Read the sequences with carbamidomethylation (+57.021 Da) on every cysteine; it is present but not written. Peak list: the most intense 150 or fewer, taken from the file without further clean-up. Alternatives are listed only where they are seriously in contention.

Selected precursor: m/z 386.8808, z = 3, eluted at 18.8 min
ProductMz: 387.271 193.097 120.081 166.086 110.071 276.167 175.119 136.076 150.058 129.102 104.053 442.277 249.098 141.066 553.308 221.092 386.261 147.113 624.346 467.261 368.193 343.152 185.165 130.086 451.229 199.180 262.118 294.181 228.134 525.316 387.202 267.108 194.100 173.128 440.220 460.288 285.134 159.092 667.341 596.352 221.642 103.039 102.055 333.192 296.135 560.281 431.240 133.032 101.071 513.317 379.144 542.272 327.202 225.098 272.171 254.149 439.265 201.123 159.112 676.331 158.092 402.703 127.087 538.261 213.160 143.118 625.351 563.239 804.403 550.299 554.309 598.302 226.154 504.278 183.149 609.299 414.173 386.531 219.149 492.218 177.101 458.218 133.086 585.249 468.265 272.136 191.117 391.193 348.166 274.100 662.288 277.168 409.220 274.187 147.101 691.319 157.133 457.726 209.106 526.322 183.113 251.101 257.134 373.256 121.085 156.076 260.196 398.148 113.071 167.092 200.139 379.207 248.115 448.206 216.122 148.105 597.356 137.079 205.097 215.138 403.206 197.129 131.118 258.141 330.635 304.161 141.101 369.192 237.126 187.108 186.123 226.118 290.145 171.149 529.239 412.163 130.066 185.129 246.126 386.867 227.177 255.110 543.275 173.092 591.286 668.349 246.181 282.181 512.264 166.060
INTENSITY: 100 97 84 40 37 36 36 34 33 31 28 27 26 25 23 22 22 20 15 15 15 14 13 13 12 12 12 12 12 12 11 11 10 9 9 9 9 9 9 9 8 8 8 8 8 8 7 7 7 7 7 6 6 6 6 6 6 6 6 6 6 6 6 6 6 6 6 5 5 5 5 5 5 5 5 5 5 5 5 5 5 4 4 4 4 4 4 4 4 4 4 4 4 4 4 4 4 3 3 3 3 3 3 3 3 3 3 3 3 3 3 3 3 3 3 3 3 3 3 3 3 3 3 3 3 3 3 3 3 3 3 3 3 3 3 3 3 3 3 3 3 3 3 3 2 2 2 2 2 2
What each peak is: 175.119 y1 +R, 276.167 y2 +T, 391.193 y3 +D, 504.278 y4 +I, 667.341 y5 +Y, 804.403 y6 +H, 402.703 y6²⁺, 227.177 b2 +LL, 158.092 y1-NH3, 457.726 y7-H2O²⁺, 458.218 y7-NH3²⁺, 199.180 a2, 101.071 Q immonium, 110.071 H immonium, 136.076 Y immonium, 137.079 Y immonium+i, 277.168 y2+i, 403.206 y6²⁺+i, 668.349 y5+i
Top candidate: LLQHYIDTR - 99%
Mods: none
Elemental formula: C52H83N15O15
Precursor mass error: +1.1 ppm
Cleavages seen: 7 of 8
Observed mass: 1157.621 Da
Residues the ladder does not order: none

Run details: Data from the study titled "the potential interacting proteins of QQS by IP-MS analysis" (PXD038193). This sample is of Arabidopsis thaliana origin. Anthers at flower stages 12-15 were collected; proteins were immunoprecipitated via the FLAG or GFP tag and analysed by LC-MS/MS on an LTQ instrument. Experimental condition: material: anthers; time: flower stage 12-15; genotype: QQS overexpression (35S:QQS-Flag); extract: anti-FLAG immunoprecipitation. Proteolysis: trypsin. Instrument used: LTQ. Fragmentation used: HCD.